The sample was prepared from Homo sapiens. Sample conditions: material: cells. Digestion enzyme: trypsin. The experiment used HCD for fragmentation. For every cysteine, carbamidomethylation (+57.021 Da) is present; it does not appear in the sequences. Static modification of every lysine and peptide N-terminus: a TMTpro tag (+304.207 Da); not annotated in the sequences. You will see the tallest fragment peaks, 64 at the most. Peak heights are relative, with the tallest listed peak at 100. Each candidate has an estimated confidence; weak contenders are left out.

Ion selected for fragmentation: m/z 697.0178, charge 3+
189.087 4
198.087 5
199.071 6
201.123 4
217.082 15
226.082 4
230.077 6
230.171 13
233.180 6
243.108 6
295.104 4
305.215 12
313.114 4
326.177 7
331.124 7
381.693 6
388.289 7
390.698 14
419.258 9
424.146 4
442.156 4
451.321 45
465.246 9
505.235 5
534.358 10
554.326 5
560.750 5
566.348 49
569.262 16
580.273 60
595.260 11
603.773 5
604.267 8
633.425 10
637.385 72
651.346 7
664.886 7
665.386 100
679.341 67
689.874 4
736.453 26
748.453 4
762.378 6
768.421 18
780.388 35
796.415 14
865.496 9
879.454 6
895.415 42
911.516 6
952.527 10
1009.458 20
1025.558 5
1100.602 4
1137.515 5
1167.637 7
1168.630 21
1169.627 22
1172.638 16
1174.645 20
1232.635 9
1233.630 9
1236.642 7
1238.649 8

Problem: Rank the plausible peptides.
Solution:
  CDVTDNQSEVADK (prob. 0.99)

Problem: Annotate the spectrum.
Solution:
m/z 451.321: y1
m/z 566.348: y2
m/z 637.385: y3
m/z 736.453: y4
m/z 865.496: y5
m/z 952.527: y6
m/z 465.246: b1
m/z 580.273: b2
m/z 679.341: b3
m/z 780.388: b4
m/z 895.415: b5
m/z 1009.458: b6
m/z 1137.515: b7
m/z 762.378: b4-H2O
m/z 651.346: a3
m/z 189.087: internal-TD-CO
m/z 199.071: internal-TD-H2O
m/z 201.123: internal-VT
m/z 217.082: internal-TD
m/z 230.077: internal-DN
m/z 243.108: internal-NQ
m/z 313.114: internal-TDN-H2O
m/z 331.124: internal-TDN
m/z 305.215: tag ion